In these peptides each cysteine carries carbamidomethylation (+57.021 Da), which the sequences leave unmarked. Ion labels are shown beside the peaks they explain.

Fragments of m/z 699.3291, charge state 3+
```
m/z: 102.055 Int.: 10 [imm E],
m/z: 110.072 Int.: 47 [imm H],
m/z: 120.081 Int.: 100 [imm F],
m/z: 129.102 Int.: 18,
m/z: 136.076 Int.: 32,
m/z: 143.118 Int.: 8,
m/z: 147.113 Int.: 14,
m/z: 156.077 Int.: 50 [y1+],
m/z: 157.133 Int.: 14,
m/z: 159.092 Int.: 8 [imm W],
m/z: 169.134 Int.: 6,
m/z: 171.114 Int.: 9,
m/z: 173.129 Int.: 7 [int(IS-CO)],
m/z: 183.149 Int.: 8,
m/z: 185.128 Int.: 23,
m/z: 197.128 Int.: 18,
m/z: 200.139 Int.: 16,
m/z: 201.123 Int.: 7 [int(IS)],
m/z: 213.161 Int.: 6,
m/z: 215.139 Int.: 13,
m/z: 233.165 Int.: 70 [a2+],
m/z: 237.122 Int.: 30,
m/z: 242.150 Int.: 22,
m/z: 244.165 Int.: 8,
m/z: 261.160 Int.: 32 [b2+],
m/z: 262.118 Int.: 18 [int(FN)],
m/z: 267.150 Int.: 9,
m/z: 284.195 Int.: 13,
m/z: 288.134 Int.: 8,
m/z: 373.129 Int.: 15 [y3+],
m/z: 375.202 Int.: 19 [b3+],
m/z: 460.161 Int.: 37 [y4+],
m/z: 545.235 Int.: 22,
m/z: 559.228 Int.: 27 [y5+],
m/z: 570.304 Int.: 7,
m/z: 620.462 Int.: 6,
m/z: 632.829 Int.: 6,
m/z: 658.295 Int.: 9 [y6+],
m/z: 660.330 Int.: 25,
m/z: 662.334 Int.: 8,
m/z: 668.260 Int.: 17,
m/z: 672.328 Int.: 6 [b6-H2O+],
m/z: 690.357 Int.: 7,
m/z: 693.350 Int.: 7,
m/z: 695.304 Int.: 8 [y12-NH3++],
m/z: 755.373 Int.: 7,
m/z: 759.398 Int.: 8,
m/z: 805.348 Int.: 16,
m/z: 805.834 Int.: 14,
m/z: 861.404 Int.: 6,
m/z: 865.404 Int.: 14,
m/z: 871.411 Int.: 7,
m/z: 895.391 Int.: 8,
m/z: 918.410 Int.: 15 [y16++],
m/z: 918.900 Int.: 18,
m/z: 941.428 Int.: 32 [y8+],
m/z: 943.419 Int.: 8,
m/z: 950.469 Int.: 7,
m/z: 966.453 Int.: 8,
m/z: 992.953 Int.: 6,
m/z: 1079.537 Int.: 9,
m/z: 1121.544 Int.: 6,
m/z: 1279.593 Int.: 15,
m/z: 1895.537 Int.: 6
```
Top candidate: LFNISDQHAEPWVVSGCH - 0.99
Elemental formula: C93H134N26O28S; Matched intensity: 49%; Backbone bonds with an ion: 8 of 17; Protein's organism: Homo sapiens; Observed mass: 2094.965 Da; Order taken from the database: L1-F2, I4-E10, P11-W12, G16-C17

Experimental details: The sample was prepared from Homo sapiens. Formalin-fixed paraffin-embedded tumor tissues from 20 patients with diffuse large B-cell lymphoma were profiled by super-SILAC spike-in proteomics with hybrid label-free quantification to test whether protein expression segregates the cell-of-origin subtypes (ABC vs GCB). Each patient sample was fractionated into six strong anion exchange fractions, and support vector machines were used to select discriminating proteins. Conditions of this sample: material: formalin-fixed paraffin-embedded tumor tissue; clinical group: diffuse large B-cell lymphoma; mixed: patient tumor and super-SILAC cell line standard; extract: tryptic peptides, strong anion exchange fractionation. Acquired with HCD fragmentation.